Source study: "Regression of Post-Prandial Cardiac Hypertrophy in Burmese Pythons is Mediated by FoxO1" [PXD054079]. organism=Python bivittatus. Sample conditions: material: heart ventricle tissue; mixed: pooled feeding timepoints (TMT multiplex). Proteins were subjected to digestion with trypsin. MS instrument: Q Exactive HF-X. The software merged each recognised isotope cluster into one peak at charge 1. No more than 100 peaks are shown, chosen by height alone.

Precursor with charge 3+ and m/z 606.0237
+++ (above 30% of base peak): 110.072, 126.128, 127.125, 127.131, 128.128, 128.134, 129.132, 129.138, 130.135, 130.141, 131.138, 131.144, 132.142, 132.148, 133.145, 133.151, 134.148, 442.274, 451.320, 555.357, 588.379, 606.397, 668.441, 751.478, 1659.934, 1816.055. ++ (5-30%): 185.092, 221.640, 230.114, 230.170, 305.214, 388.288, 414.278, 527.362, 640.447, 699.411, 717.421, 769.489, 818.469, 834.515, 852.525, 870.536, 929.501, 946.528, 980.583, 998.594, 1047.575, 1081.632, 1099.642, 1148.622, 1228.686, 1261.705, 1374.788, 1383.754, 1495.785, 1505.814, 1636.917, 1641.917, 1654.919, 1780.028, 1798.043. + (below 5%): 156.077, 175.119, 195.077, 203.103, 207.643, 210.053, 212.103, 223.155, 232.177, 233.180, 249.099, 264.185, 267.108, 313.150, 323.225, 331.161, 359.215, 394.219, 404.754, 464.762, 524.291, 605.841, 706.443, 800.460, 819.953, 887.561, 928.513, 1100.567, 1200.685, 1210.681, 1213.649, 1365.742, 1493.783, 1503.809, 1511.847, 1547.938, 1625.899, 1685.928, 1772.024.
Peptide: [+304.2071]-HIITTQTEHK[+304.2071]
Certainty: very high, 99%
PTMs: a TMTpro tag on the N-terminus and a TMTpro tag on K10
Calculated mass: 1815.0500 Da
Error: -0.4 ppm
Intensity explained: 85%
Bond coverage: 9 of 9
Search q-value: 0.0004
Protein: Cysteine desulfurase (NFS1, A0A9F2WFV5)
Neutral mass: 1815.049 Da
Peak annotations:
588.379 → y2
442.274 → b1
555.357 → b2
451.320 → y1
668.441 → b3
130.135 → reporter ion
133.145 → reporter ion
131.138 → reporter ion
132.148 → reporter ion
129.132 → reporter ion
134.148 → reporter ion
128.134 → reporter ion
127.125 → reporter ion
133.151 → reporter ion
1816.055 → prec
128.128 → reporter ion
129.138 → reporter ion
130.141 → reporter ion
127.131 → reporter ion
132.142 → reporter ion
126.128 → reporter ion
110.072 → immonium H
131.144 → reporter ion
751.478 → b4-H2O
818.469 → y4
769.489 → b4
1148.622 → y7
305.214 → whole tag
699.411 → y3-H2O
717.421 → y3
1081.632 → b7-H2O
852.525 → b5-H2O
1261.705 → y8
1228.686 → b8
640.447 → a3
929.501 → y5-NH3
414.278 → a1
998.594 → b6
870.536 → b5
1374.788 → y9
1047.575 → y6
1099.642 → b7
221.640 → b1^2+
230.114 → internal TQ
527.362 → a2
185.092 → internal TT-H2O
980.583 → b6-H2O
946.528 → y5
212.103 → internal TQ-H2O
800.460 → y4-H2O
1210.681 → b8-H2O
313.150 → internal TTQ-H2O
524.291 → y6^2+
1365.742 → b9
203.103 → internal TT
359.215 → y3^2+
464.762 → y5-H2O^2+
249.099 → internal EH-H2O
331.161 → internal TTQ
1200.685 → a8
928.513 → y5-H2O
267.108 → internal EH